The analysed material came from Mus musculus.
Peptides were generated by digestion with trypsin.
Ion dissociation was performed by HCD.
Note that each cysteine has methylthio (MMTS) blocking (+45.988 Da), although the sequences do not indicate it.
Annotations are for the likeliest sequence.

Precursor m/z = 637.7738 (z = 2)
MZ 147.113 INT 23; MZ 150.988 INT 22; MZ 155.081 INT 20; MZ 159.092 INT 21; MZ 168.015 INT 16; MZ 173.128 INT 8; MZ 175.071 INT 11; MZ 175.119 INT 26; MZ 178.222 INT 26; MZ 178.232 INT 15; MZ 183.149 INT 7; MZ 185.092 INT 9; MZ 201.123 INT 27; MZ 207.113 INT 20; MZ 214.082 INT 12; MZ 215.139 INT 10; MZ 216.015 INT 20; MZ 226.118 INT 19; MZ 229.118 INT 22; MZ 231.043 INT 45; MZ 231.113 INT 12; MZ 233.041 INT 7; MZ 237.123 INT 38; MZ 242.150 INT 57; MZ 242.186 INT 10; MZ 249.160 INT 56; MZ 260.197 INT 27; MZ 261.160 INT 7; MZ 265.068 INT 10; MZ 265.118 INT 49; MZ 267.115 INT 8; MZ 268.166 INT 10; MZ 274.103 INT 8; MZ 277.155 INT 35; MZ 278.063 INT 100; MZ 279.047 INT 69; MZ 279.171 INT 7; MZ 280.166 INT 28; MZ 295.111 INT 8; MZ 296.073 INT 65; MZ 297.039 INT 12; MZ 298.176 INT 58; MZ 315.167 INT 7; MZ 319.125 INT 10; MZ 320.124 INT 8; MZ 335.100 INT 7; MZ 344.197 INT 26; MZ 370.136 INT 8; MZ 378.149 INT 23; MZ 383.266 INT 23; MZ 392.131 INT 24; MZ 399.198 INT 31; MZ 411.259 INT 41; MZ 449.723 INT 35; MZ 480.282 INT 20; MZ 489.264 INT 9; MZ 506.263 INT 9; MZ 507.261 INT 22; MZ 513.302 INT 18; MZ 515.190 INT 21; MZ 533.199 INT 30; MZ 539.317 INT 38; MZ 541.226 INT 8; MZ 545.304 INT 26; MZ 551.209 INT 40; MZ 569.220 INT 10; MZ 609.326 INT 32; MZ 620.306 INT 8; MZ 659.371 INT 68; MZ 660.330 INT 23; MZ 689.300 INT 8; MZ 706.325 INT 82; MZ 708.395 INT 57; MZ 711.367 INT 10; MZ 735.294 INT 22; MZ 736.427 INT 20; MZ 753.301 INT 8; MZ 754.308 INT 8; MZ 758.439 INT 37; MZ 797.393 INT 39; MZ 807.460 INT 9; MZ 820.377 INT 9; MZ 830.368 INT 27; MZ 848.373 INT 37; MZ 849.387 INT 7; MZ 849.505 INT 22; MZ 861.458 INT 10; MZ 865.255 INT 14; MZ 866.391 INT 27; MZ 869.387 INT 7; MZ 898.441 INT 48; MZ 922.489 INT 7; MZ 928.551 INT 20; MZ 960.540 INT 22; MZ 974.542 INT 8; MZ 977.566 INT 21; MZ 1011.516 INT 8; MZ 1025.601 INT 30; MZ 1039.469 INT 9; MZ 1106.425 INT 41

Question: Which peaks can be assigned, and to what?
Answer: 168.02 [y1], 175.07 [b2], 214.08 [b3-H2O], 278.06 [y2-H2O], 279.05 [y2-NH3], 296.07 [y2], 319.13 [b4], 392.13 [y3-NH3], 541.23 [a6], 551.21 [b6-H2O], 569.22 [b6], 689.30 [y6-NH3], 706.33 [y6], 735.29 [b8-H2O], 753.30 [b8], 848.37 [b9-H2O], 866.39 [b9], 869.39 [y7]

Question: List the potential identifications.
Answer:
#1 SSGSSYPSLLQC (prob. 0.99)